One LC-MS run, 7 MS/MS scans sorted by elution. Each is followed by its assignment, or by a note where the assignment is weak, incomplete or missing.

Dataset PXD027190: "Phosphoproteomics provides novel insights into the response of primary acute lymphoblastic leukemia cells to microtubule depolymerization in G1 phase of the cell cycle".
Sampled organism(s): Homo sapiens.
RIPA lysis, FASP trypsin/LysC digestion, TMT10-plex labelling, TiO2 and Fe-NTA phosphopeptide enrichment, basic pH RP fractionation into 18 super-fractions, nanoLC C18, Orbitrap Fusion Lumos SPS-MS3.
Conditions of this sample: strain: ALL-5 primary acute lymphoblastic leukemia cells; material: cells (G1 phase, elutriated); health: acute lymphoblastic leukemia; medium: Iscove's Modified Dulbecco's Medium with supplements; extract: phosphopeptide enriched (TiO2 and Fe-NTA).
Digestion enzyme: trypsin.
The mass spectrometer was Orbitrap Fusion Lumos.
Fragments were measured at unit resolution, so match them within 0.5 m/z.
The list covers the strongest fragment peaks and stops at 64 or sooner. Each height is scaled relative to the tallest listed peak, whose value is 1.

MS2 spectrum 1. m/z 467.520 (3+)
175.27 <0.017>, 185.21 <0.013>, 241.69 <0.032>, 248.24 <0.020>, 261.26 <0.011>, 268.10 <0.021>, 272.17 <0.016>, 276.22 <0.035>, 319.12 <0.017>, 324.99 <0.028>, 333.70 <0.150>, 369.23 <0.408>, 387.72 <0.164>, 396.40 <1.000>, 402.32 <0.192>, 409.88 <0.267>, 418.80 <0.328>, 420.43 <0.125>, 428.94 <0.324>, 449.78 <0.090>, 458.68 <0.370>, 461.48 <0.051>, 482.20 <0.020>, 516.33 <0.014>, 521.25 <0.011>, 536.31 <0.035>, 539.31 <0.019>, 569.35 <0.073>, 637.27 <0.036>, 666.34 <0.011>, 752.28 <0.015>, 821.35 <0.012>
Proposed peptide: (+229.16)-HDS(+79.97)DTS(+79.97)PPR
Reliability: high
Formula: C48[13C]4H84N15[15N]O25P2; Taxon: Homo sapiens; Residues the ladder does not order: H1-D2, P8-R9
Assigned peaks:
| m/z | ion |
|---|---|
| 272.17 | y2 |
| 369.23 | y3 |
| 536.31 | y4 |
| 637.27 | y5 |
| 752.28 | y6 |
| 482.20 | b2 |
| 241.69 | b2 2+ |
| 324.99 | b3 2+ |
| 539.31 | y5-H3PO4 |
| 821.35 | y7-H3PO4 |
| 276.22 | b3-H3PO4 2+ |
| 666.34 | b4-H3PO4 |
| 333.70 | b4-H3PO4 2+ |
| 461.48 | precursor-H2O 3+ |

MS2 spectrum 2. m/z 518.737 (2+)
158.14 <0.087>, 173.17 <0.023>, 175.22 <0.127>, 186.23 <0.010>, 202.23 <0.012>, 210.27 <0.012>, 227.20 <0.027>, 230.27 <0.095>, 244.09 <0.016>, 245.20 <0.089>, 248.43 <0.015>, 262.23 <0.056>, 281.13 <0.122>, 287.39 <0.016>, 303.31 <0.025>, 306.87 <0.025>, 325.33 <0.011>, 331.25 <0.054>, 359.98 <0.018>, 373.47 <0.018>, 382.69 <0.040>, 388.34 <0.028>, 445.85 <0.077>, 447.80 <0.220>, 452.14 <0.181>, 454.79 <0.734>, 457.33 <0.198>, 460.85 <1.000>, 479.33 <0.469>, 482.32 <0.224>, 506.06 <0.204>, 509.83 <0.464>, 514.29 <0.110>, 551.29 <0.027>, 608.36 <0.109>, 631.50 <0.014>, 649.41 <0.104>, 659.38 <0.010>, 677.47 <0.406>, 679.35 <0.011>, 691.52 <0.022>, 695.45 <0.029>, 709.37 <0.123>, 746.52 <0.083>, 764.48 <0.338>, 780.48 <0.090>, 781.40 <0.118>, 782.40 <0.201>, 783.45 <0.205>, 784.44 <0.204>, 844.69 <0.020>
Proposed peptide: (+229.16)-TGS(+79.97)GYSR
Reliability: high
Formula: C37[13C]4H67N11[15N]O17P; Taxon: Homo sapiens; Residues the ladder does not order: G4-Y5
Assigned peaks:
| m/z | ion |
|---|---|
| 175.22 | y1 |
| 262.23 | y2 |
| 482.32 | y4 |
| 649.41 | y5 |
| 331.25 | b1 |
| 388.34 | b2 |
| 158.14 | y1-NH3 |
| 245.20 | y2-NH3 |
| 551.29 | y5-H3PO4 |
| 608.36 | y6-H3PO4 |
| 457.33 | b3-H3PO4 |
| 514.29 | b4-H3PO4 |
| 677.47 | b5-H3PO4 |
| 764.48 | b6-H3PO4 |
| 303.31 | a1 |
| 509.83 | precursor-H2O 2+ |

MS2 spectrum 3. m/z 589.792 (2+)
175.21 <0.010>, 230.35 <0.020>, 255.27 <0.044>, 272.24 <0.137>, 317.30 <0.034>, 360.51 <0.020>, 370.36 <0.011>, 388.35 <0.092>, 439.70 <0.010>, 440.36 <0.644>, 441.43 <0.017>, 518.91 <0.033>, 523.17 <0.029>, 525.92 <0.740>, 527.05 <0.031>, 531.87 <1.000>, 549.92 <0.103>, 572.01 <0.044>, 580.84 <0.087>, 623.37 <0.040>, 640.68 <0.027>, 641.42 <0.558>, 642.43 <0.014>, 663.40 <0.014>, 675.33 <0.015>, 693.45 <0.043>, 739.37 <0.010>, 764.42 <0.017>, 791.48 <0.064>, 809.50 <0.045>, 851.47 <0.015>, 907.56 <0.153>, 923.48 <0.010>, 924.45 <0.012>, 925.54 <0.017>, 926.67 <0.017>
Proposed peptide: (+229.16)-SAPSS(+79.97)PAPR
Reliability: medium
Also possible: (+229.16)-SAPS(+79.97)SPAPR (very low)
Localization is not certain.
Taxon: Homo sapiens
Assigned peaks (top candidate):
| m/z | ion |
|---|---|
| 175.21 | y1 |
| 272.24 | y2 |
| 440.36 | y4 |
| 791.48 | y7 |
| 317.30 | b1 |
| 388.35 | b2 |
| 739.37 | b5 |
| 907.56 | b7 |
| 693.45 | y7-H3PO4 |
| 764.42 | y8-H3PO4 |
| 370.36 | b2-H2O |
| 641.42 | b5-H3PO4 |
| 809.50 | b7-H3PO4 |
| 580.84 | precursor-H2O 2+ |
| 441.43 | y4 13C |
| 642.43 | b5-H3PO4 13C |

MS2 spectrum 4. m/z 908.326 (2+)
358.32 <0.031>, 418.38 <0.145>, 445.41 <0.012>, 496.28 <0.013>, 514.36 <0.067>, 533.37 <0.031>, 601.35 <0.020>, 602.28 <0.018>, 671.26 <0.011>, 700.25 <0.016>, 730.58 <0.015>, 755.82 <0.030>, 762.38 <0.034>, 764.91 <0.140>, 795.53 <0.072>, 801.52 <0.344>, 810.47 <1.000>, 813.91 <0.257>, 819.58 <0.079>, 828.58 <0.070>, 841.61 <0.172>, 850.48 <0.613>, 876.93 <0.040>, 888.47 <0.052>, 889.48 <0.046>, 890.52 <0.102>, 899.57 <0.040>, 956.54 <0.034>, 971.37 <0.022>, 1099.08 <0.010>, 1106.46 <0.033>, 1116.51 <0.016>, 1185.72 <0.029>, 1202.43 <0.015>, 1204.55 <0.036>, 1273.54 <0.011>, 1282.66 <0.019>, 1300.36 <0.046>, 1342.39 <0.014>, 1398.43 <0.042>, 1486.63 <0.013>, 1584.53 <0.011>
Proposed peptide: (+229.16)-QSS(+79.97)SEQC(+57.02)S(+79.97)DGEGR
Reliability: fairly high
Also possible: (+229.16)-QSSS(+79.97)EQC(+57.02)S(+79.97)DGEGR (very low)
Localization is not certain.
Formula: C59[13C]4H105N20[15N]O35P2S; Taxon: Homo sapiens; Residues the ladder does not order: S4-E5, G10-R13
Assigned peaks (top candidate):
| m/z | ion |
|---|---|
| 418.38 | y4 |
| 533.37 | y5 |
| 1204.55 | y10 |
| 358.32 | b1 |
| 445.41 | b2 |
| 828.58 | b5 |
| 956.54 | b6 |
| 1116.51 | b7 |
| 1398.43 | b9 |
| 762.38 | y7-H3PO4 |
| 890.52 | y8-H3PO4 |
| 971.37 | y8-NH3 |
| 1106.46 | y10-H3PO4 |
| 1273.54 | y11-H3PO4 |
| 514.36 | b3-H3PO4 |
| 601.35 | b4-H3PO4 |
| 730.58 | b5-H3PO4 |
| 810.47 | b5-H2O |
| 1185.72 | b8-H3PO4 |
| 1486.63 | b11-H3PO4 |
| 899.57 | precursor-H2O 2+ |

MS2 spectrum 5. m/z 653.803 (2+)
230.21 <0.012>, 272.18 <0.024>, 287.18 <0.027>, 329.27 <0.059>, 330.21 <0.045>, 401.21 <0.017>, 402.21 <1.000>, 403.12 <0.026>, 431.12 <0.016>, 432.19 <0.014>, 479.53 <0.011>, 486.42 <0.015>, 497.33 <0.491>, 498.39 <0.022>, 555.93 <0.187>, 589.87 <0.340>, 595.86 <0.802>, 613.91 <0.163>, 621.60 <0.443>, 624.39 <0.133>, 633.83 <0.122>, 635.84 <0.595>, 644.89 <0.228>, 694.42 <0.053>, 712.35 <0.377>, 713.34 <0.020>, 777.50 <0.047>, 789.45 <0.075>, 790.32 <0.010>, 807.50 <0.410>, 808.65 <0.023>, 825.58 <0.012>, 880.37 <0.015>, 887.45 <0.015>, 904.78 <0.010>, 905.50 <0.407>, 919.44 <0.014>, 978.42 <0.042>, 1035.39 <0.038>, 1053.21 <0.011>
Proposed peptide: (+229.16)-GDPGSS(+79.97)PAGPR
Reliability: fairly high
Also possible: (+229.16)-GDPGS(+79.97)SPAGPR (very low)
Localization is not certain.
Formula: C48[13C]4H85N15[15N]O21P; Taxon: Homo sapiens; Residues the ladder does not order: P3-S6, P7-A8, P10-R11
Assigned peaks (top candidate):
| m/z | ion |
|---|---|
| 272.18 | y2 |
| 329.27 | y3 |
| 497.33 | y5 |
| 905.50 | y9 |
| 287.18 | b1 |
| 402.21 | b2 |
| 978.42 | b8 |
| 1035.39 | b9 |
| 807.50 | y9-H3PO4 |
| 712.35 | b6-H3PO4 |
| 880.37 | b8-H3PO4 |
| 644.89 | precursor-H2O 2+ |
| 403.12 | b2 13C |
| 498.39 | y5 13C |
| 713.34 | b6-H3PO4 13C |
| 808.65 | y9-H3PO4 13C |

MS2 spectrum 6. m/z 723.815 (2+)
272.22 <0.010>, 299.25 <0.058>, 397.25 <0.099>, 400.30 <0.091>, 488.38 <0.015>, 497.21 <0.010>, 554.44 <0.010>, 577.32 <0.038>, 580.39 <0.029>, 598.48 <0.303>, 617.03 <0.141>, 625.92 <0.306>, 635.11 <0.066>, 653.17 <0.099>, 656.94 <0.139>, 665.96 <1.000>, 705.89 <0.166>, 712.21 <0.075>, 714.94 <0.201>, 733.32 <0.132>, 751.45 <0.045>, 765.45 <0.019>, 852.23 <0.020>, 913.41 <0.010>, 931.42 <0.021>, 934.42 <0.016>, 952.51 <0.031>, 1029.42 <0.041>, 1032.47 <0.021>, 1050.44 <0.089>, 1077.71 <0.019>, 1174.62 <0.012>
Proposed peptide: (+229.16)-S(+79.97)PTSS(+79.97)PTPQR
Reliability: fairly high
Also possible: (+229.16)-S(+79.97)PTSSPT(+79.97)PQR (very low)
Localization is not certain.
Formula: C51[13C]4H94N15[15N]O25P2; Taxon: Homo sapiens; Residues the ladder does not order: P2-T3, S4-S5, P6-T7, P8-R10
Assigned peaks (top candidate):
| m/z | ion |
|---|---|
| 400.30 | y3 |
| 598.48 | y5 |
| 852.23 | y7 |
| 1050.44 | y9 |
| 397.25 | b1 |
| 580.39 | y5-H2O |
| 952.51 | y9-H3PO4 |
| 1032.47 | y9-H2O |
| 497.21 | b3-H3PO4 |
| 577.32 | b3-H2O |
| 751.45 | b5-H3PO4 |
| 1029.42 | b7-H2O |
| 1174.62 | b9-H3PO4 |
| 714.94 | precursor-H2O 2+ |

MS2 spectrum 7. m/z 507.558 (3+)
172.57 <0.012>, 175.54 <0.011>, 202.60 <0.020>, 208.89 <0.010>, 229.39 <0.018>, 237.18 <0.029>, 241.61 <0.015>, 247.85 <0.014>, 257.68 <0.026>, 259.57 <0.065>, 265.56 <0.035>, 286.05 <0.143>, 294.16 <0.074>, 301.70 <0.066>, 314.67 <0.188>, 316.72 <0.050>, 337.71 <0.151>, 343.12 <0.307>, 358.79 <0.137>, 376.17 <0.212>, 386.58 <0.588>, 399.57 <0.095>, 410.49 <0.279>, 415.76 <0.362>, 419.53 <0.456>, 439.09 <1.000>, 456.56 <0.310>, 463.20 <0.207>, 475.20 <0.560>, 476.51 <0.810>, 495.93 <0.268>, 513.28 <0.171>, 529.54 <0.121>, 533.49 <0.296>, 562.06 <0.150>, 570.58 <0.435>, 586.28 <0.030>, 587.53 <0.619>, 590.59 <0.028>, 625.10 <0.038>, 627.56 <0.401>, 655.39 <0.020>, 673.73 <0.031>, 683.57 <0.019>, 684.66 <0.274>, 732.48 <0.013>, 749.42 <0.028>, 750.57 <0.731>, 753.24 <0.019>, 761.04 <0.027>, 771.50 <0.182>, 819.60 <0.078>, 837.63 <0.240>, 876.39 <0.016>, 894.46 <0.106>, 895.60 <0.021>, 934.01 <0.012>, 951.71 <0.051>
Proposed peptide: (+229.16)-EDIYSGGGGGGS(+79.97)R
Reliability: high
Formula: C56[13C]4H95N17[15N]O26P; Taxon: Homo sapiens; Residues the ladder does not order: E1-I3, S12-R13
Assigned peaks:
| m/z | ion |
|---|---|
| 399.57 | y3 |
| 456.56 | y4 |
| 513.28 | y5 |
| 570.58 | y6 |
| 286.05 | y6 2+ |
| 627.56 | y7 |
| 684.66 | y8 |
| 343.12 | y8 2+ |
| 771.50 | y9 |
| 386.58 | y9 2+ |
| 587.53 | b3 |
| 750.57 | b4 |
| 376.17 | b4 2+ |
| 837.63 | b5 |
| 894.46 | b6 |
| 951.71 | b7 |
| 476.51 | b7 2+ |
| 533.49 | b9 2+ |
| 562.06 | b10 2+ |
| 590.59 | b11 2+ |
| 529.54 | y7-H3PO4 |
| 265.56 | y7-H3PO4 2+ |
| 819.60 | b5-H2O |
| 439.09 | b6-H2O 2+ |
| 495.93 | b8-H2O 2+ |
| 625.10 | b12-H3PO4 2+ |
| 475.20 | precursor-H3PO4 3+ |
| 895.60 | b6 13C |